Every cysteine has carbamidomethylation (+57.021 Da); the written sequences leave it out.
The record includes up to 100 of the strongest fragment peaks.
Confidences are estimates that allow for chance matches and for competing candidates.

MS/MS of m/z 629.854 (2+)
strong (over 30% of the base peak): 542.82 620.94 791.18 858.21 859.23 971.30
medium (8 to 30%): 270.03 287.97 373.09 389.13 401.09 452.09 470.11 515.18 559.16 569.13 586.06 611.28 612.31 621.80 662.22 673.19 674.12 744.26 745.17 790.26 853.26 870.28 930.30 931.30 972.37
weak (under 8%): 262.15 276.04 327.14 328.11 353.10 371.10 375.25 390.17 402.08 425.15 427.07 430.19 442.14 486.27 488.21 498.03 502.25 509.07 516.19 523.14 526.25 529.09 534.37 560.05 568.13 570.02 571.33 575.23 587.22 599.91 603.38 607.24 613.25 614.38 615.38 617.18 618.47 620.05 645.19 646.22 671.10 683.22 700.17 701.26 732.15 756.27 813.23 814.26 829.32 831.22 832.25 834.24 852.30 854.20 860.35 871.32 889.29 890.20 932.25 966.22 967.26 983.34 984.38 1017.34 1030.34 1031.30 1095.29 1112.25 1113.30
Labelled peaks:
- 276.04: y_2 +EK
- 389.13: y_3 +I
- 502.25: y_4 +I
- 559.16: y_5 +G
- 673.19: y_6 +N
- 744.26: y_7 +A
- 858.21: y_8 +N
- 971.30: y_9 +I
- 542.82: y_10^2+ +L
- 287.97: b_3 +SSL
- 401.09: b_4 +I
- 515.18: b_5 +N
- 586.06: b_6 +A
- 700.17: b_7 +N
- 870.28: b_9 +GI
- 983.34: b_10 +I
- 371.10: y_3-18
- 270.03: b_3-18
- 498.03: b_5-17
- 568.13: b_6-18
- 569.13: b_6-17
- 683.22: b_7-17
- 852.30: b_9-18
- 853.26: b_9-17
- 373.09: a_4
- 620.94: precursor-18^2+
- 390.17: y_3 isotope
- 402.08: b_4 isotope
- 560.05: y_5 isotope
- 570.02: b_6-17 isotope
- 587.22: b_6 isotope
- 674.12: y_6 isotope
- 745.17: y_7 isotope
- 854.20: b_9-17 isotope
- 859.23: y_8 isotope
- 871.32: b_9 isotope
- 972.37: y_9 isotope
Putative IDs:
* SSLINANGIIEK (high, 99%)
PTMs: none; Chemical formula: C54H95N15O19; Theoretical neutral mass: 1257.6929 Da; Explained intensity: 60%; Cleavages seen: 9 of 11; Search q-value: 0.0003; Source protein: Lipoxygenase (KP509_38G012900, A0A8T2Q1X5); Protein positions: 601-612; Taxon: Ceratopteris richardii; Precursor neutral mass: 1257.693 Da

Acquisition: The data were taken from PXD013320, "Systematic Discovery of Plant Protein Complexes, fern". Sample species: Ceratopteris richardii. Sample details: run type: fraction series; material: frond extract; extract: native extract, size exclusion chromatography. Cleaved with trypsin. The experiment used Orbitrap Fusion as its mass spectrometer. The fragment scans are low resolution (about ±0.5 m/z).